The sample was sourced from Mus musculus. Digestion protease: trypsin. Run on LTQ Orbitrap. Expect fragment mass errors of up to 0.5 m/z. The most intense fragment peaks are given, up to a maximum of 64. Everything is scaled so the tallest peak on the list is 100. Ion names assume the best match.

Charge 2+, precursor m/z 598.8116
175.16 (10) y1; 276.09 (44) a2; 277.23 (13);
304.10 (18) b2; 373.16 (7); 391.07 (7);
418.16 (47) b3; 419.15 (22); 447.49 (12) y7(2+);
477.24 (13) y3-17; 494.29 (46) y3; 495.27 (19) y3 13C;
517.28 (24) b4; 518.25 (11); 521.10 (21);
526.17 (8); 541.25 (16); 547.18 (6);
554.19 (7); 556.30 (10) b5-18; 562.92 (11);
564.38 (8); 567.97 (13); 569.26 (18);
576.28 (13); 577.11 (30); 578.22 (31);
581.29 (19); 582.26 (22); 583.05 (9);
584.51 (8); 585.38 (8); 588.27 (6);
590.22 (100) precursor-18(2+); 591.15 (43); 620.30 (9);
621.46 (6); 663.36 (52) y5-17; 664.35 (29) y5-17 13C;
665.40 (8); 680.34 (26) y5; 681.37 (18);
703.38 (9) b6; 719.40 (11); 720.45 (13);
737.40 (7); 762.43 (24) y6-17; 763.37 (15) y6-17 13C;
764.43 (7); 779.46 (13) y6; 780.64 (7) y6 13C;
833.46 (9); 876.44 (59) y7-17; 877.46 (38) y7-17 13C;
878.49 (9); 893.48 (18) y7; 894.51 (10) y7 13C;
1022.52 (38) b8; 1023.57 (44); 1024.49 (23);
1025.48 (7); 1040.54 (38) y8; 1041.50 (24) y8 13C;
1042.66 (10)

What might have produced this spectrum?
{"(+57.02)-VFNVGEYRR": 0.90}

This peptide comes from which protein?
6-phosphofructo-2-kinase/fructose-2, 6-biphosphatase 3 splice variant 2 (Pfkfb3, A7UAK5), residues 68 to 76.